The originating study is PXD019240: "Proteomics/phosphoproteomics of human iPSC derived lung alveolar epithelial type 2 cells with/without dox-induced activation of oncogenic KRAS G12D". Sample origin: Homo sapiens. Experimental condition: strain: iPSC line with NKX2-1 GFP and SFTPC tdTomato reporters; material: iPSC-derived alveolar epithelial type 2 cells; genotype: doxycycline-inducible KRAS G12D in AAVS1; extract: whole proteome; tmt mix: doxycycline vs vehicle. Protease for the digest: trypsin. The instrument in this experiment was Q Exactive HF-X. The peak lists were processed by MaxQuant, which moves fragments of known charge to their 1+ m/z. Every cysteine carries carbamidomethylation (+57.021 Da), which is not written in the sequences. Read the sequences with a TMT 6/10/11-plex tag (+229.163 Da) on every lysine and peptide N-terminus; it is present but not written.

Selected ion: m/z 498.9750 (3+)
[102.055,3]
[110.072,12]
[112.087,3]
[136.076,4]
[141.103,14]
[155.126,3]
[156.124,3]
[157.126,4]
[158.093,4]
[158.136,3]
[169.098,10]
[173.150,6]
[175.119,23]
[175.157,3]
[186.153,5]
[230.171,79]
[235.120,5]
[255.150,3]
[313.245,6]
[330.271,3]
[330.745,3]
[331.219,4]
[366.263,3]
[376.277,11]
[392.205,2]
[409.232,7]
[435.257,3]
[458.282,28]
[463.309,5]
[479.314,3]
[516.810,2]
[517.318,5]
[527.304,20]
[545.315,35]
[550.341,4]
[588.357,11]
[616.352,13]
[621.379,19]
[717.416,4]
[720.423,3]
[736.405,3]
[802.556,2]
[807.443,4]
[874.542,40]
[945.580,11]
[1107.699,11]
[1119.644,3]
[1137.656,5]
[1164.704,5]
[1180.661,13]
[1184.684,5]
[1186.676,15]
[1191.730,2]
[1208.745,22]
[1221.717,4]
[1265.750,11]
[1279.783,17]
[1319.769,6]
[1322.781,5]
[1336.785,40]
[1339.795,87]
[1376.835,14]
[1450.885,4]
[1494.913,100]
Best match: TKADASSK
Confidence: 0.90
PTMs: only the fixed ones | Formula: C56[13C]12H118N13[15N]3O20 | Monoisotopic mass: 1493.9022 Da | Precursor mass error: +0.7 ppm | Bond coverage: 7 of 7 | Protein: Structural maintenance of chromosomes protein 2 (SMC2, O95347) | Residues: 803-810
Explained peaks: {"whole tag": 230.171, "b1+": 331.219, "y1+": 376.277, "y2+": 463.309, "b6++": 516.810, "y3+": 550.341, "y4+": 621.379, "y5+": 736.405, "y6+": 807.443, "b4+": 874.542, "b5+": 945.580, "b7+": 1119.644, "y7+": 1164.704, "parent+": 1494.913}